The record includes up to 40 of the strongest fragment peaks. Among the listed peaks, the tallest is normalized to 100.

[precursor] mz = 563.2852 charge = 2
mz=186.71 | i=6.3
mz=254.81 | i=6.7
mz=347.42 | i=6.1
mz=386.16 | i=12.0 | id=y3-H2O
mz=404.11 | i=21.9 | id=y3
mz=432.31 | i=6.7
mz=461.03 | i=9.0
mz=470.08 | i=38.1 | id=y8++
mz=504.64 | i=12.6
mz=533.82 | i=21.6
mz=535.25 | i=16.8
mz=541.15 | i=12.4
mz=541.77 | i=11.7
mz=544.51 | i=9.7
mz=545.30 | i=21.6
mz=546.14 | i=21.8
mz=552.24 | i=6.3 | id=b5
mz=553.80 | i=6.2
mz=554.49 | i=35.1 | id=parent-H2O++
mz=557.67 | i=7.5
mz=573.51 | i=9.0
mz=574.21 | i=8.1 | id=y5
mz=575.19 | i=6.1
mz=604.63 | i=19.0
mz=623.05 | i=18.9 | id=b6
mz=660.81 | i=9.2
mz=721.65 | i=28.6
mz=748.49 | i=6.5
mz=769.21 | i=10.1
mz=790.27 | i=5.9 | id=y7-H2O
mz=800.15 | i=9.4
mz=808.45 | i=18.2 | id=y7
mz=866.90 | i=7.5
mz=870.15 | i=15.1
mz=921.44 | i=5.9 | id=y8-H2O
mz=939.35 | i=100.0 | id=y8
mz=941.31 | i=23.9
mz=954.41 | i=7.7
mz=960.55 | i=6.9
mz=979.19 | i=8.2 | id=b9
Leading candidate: SVMSFAVEQK (0.99)
Elemental formula: C49H80N12O16S | Calculated monoisotopic mass: 1124.5536 Da | Precursor mass error: +2.0 ppm | Share of listed intensity explained: 45% | Protein match: Transporter, hydrophobe/amphiphile efflux-1 (HAE1) family (Amuc_2042, B2UP81) | Location: 721-730 | Precursor neutral mass: 1124.556 Da | Order not shown by the fragments: S1-V2, S4-F5, E8-Q9

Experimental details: Sample from Akkermansia muciniphila ATCC BAA-835. Protease: trypsin. The fragmentation method was CID, and the measurements were made on LTQ Orbitrap. The fragment scans are low resolution (about ±0.5 m/z).